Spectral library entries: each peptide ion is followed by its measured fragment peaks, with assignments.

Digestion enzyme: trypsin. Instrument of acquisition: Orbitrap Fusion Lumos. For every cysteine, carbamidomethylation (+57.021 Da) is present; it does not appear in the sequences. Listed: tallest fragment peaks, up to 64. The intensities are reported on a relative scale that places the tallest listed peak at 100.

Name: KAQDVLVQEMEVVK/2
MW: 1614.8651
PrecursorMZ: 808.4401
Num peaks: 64
101.107 6 a1
102.055 9 imm E
104.053 13 imm M
129.102 78 y1-H2O
130.086 21 y1-NH3
147.112 43 y1
195.112 8
200.138 12 b2
228.134 8 VQ internal
228.170 7 y2-H2O
244.092 11 QD internal
246.181 41 y2
258.109 16 QE internal
261.090 17 EM internal
310.188 18 b3-H2O
315.129 14 AQD internal
328.196 25 b3
343.161 17 QDV internal
345.251 24 y3
357.177 9 VQE internal
360.156 7 MEV internal
372.123 7 EME-H2O internal
389.148 7 QEM internal
390.135 9 EME internal
397.217 12
414.197 8 AQDV internal
425.212 8 b4-H2O
426.200 10 b4-NH3
443.224 27 b4
474.291 10 y4
489.202 9 EMEV internal
497.271 7 b9-H2O^2
514.299 11 a5
518.186 19
525.276 9
527.284 8
542.292 31 b5
555.313 8
605.331 18 y5
617.262 17
627.380 7 a6
638.351 7 b6-NH3
655.374 39 b6
716.336 10
730.343 11
734.374 17 y6
754.444 44 b7
829.411 16
845.406 18 y7-NH3
862.433 42 y7
882.505 15 b8
883.497 9
961.497 57 y8
1011.549 82 b9
1074.584 59 y9
1142.586 22 b10
1173.650 22 y10
1271.624 50 b11
1288.673 11 y11
1289.689 11
1370.687 17 b12
1416.735 12 y12
1487.776 22 y13
1615.875 100 precursor
Estimated probability: 99%

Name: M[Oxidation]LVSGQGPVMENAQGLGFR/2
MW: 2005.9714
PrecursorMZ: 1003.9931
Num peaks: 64
129.102 6
130.065 5
141.102 3
155.081 3 GP internal
159.092 16
169.133 22
175.119 9 y1
187.107 5 VS internal
197.128 16 b2-CH4SO
227.103 6
233.131 47 a2
254.149 3 GPV internal
261.126 51 b2
261.156 3
268.165 8
273.120 4 SGQ internal
278.186 4
284.123 4
294.180 7
296.197 25 b3-CH4SO
310.176 8
320.160 3
330.139 4 SGQG internal
332.200 4 a3
337.188 6
360.194 59 b3
362.184 4 y3-NH3
379.208 18 y3
407.263 4
429.214 5 b4-H2O
536.274 11
549.314 22 y5
649.369 6
650.354 4
660.347 4 y6-NH3
677.372 6 y6
748.408 11 y7
776.375 3
861.400 13
862.449 29 y8
875.443 3
876.473 3
891.464 4
952.466 6
991.494 30 y9
1024.469 3
1062.413 3
1122.532 47 y10
1184.628 25
1186.625 5
1210.546 7
1221.608 5 y11
1276.553 4
1318.656 55 y12
1358.646 7 y13-NH3
1375.673 100 y13
1486.703 11 y14-NH3
1503.737 5 y14
1560.770 12 y15
1561.758 18
1630.740 5
1631.764 4
1647.789 51 y16
1746.862 3 y17
Estimated probability: 99%

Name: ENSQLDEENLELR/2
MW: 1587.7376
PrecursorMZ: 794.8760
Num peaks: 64
101.070 3 imm Q
102.055 4 a1
105.065 4
157.060 2
175.119 15 y1
181.061 7
197.128 2
198.087 6
199.071 7
208.071 2
209.055 4
216.097 20 a2
226.082 22 b2-H2O
227.066 3 b2-NH3
243.133 2 LE internal
244.092 12 b2
245.077 3 DE internal
268.092 4
278.077 3
285.118 4
288.202 23 y2
295.103 9
296.086 5
312.128 10 NSQ-H2O internal
313.112 24 b3-H2O
329.181 3 SQL internal
330.141 10 NSQ internal
331.123 7 b3
339.159 2
348.147 2
357.176 2 QLD internal
406.137 3
417.245 13 y3
423.161 9
424.145 10
441.167 11 b4-H2O
459.184 2 b4
492.208 3
510.222 2
530.327 8 y4
554.260 3 b5-H2O
555.252 2
601.245 2
627.347 3 y5-NH3
644.372 24 y5
755.396 2 y6-H2O
756.396 3
773.415 25 y6
884.441 12 y7-H2O
902.456 50 y7
999.482 4
1000.457 8 y8-NH3
1017.483 100 y8
1027.468 3
1113.550 4 y9-NH3
1130.567 72 y9
1131.851 2
1241.603 9 y10-NH3
1258.640 5
1259.617 4
1345.661 8 y11
1346.644 8
1347.668 3
1471.665 2
Estimated probability: 99%